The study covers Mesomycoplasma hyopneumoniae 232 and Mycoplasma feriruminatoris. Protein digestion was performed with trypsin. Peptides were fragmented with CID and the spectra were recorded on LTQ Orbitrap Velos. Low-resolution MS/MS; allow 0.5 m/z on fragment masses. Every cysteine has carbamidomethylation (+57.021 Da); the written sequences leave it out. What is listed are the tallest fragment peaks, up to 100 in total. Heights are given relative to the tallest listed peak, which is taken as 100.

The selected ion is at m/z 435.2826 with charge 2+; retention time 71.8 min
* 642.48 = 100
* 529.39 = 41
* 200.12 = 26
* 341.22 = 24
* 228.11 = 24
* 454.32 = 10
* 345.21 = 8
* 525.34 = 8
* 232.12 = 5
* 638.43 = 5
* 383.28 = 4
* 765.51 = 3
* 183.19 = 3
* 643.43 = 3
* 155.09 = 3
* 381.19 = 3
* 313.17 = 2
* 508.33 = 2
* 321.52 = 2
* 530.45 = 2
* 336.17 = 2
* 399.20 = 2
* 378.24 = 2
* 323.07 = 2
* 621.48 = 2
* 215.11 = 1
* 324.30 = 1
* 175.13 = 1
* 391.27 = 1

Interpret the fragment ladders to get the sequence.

The precursor ion (m/z 435.2826, charge 2+) has a neutral mass of 868.551 Da.

y-ion ladder, read starting at the C-terminus, from H2O plus a proton (19.018):
y1 175.13: +156.11 = R
y2 232.12: +56.99 = G
y3 345.21: +113.09 = L/I
y5 529.39: +184.18 = possibly A + L/I, or P + S (order not shown)
y6 642.48: +113.09 = L/I
The last y ion falls 227.08 short of MH+, which corresponds to possibly A + R, or K/Q + V, or L/I + N (order not shown)

b ladder from the N-terminus, baseline proton = 1.007:
b2 228.11: +227.10 = possibly A + R, or K/Q + V, or L/I + N (order not shown)
b3 341.22: +113.11 = L/I
b4 454.32: +113.10 = L/I
b5 525.34: +71.02 = A
b6 638.43: +113.09 = L/I
Spacing between the final b ion and MH+ minus water: 213.12 = possibly G + R, or N + V (order not shown)

What the steps support is (227.10 Da)LLALGR; they leave the rest open. Read L as L or I.

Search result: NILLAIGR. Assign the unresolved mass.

Gap 227.10 -> NI (227.127)
Its calculated mass is 868.549 Da, and the precursor gives 868.551.

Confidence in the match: 0.99
Interpreted peaks: 642.48: y6; 529.39: y5; 200.12: a2; 341.22: b3; 228.11: b2; 454.32: b4; 345.21: y3; 525.34: b5; 232.12: y2; 638.43: b6; 643.43: y6 isotope; 313.17: a3; 530.45: y5 isotope; 175.13: y1